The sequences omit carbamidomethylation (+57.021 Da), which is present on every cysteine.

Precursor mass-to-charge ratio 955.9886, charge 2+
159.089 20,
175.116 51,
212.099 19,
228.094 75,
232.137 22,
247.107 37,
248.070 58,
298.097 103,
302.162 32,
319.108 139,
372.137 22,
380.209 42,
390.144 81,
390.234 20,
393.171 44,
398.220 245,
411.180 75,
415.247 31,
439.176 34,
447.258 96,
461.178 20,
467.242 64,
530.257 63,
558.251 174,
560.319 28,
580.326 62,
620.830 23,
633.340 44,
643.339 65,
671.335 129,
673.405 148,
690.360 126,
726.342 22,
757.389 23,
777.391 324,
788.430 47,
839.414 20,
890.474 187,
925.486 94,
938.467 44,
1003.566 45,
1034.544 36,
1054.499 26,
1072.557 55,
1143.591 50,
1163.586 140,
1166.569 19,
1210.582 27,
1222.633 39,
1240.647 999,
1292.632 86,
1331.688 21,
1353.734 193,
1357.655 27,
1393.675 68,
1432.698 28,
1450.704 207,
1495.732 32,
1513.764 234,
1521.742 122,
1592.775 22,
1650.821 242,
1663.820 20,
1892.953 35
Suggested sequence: FLHCLPAFHDLGTAVGR, confident, 99%
PTMs: only the fixed ones; Precursor mass error: +0.3 ppm; Cleavages seen: 10 of 16; Source protein: Ornithine carbamoyltransferase (argF, A0ABY3YWB8); Order not shown by the fragments: F1-L2, G12-R17
Annotated peaks:
159.089 20 [unassigned],
175.116 51 [unassigned],
212.099 19 [unassigned],
228.094 75 [unassigned],
232.137 22 [unassigned],
247.107 37 [unassigned],
248.070 58 [unassigned],
298.097 103 [int HC],
302.162 32 [unassigned],
319.108 139 [unassigned],
372.137 22 [unassigned],
380.209 42 [b3-H2O],
390.144 81 [unassigned],
390.234 20 [unassigned],
393.171 44 [unassigned],
398.220 245 [b3],
411.180 75 [int LHC],
415.247 31 [unassigned],
439.176 34 [unassigned],
447.258 96 [unassigned],
461.178 20 [unassigned],
467.242 64 [unassigned],
530.257 63 [a4],
558.251 174 [b4],
560.319 28 [y6],
580.326 62 [unassigned],
620.830 23 [y12++],
633.340 44 [unassigned],
643.339 65 [a5],
671.335 129 [b5],
673.405 148 [y7],
690.360 126 [unassigned],
726.342 22 [unassigned],
757.389 23 [y14++],
777.391 324 [unassigned],
788.430 47 [y8],
839.414 20 [unassigned],
890.474 187 [unassigned],
925.486 94 [y9],
938.467 44 [unassigned],
1003.566 45 [unassigned],
1034.544 36 [unassigned],
1054.499 26 [unassigned],
1072.557 55 [y10],
1143.591 50 [y11],
1163.586 140 [unassigned],
1166.569 19 [unassigned],
1210.582 27 [unassigned],
1222.633 39 [y12-H2O],
1240.647 999 [y12],
1292.632 86 [unassigned],
1331.688 21 [unassigned],
1353.734 193 [y13],
1357.655 27 [unassigned],
1393.675 68 [unassigned],
1432.698 28 [unassigned],
1450.704 207 [unassigned],
1495.732 32 [unassigned],
1513.764 234 [y14],
1521.742 122 [unassigned],
1592.775 22 [unassigned],
1650.821 242 [y15],
1663.820 20 [unassigned],
1892.953 35 [unassigned]

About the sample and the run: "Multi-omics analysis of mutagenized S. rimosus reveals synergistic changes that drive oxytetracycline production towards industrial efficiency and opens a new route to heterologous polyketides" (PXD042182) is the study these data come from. The sample under study is from Streptomyces rimosus subsp. rimosus. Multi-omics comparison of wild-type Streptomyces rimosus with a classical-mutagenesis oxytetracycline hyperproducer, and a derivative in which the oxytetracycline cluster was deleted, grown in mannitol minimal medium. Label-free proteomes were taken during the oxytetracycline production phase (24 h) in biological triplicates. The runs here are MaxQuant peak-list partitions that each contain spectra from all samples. Experimental condition: material: cells. The digesting enzyme was trypsin. Data acquired on Q Exactive HF. These are deconvoluted peaks, so an ion of higher charge, the precursor included, can appear at its 1+ m/z.